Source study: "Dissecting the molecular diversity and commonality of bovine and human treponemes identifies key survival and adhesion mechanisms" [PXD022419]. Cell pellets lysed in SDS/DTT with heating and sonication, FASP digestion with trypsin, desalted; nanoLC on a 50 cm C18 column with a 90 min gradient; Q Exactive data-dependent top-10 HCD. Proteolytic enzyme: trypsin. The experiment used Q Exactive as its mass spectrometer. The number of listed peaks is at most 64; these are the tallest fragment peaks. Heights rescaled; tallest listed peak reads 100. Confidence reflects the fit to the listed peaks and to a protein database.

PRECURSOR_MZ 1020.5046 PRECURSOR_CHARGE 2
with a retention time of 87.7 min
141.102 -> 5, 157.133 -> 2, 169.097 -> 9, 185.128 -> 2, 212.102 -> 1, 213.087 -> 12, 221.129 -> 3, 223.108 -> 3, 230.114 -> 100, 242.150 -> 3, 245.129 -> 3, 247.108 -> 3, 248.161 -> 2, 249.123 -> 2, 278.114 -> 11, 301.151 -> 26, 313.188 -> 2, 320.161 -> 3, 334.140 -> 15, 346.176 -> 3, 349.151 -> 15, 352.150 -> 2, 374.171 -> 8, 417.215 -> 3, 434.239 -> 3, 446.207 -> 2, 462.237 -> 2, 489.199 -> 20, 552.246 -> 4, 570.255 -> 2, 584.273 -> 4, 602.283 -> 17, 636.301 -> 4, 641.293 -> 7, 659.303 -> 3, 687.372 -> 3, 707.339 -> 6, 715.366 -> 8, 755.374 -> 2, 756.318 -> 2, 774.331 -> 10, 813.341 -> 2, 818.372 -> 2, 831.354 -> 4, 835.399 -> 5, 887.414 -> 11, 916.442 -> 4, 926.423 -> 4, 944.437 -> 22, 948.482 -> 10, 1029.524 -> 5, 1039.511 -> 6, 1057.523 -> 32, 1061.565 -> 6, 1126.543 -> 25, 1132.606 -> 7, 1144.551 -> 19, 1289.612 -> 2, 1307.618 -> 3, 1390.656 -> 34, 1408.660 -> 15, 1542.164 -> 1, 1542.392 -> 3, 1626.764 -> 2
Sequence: LPFEDIGDGISYTFAIAPN
Probability correct: 99%
PTMs: none; Chemical formula: C95H138N20O30; Mass error: +2.9 ppm; Intensity explained: 77%; Neutral mass: 2038.995 Da; Order taken from the database: L1-D5, G7-D8, F14-A15, P18-N19
Fragment matches: AP-CO internal = 141.102 | AI-CO internal = 157.133 | AP internal = 169.097 | AI internal = 185.128 | y2-H2O = 212.102 | y2-NH3 = 213.087 | TF-CO internal = 221.129 | y2 = 230.114 | PF internal = 245.129 | TF internal = 249.123 | y3 = 301.151 | TFA internal = 320.161 | SYT-H2O internal = 334.140 | SYT internal = 352.150 | PFE internal = 374.171 | PFED internal = 489.199 | b5-H2O = 584.273 | b5 = 602.283 | PFEDIG internal = 659.303 | a6 = 687.372 | b6 = 715.366 | b8 = 887.414 | a9 = 916.442 | b9-H2O = 926.423 | b9 = 944.437 | a10 = 1029.524 | b10-H2O = 1039.511 | b10 = 1057.523 | b11-H2O = 1126.543 | b11 = 1144.551 | b12-H2O = 1289.612 | b12 = 1307.618 | b13-H2O = 1390.656 | b13 = 1408.660 | b15 = 1626.764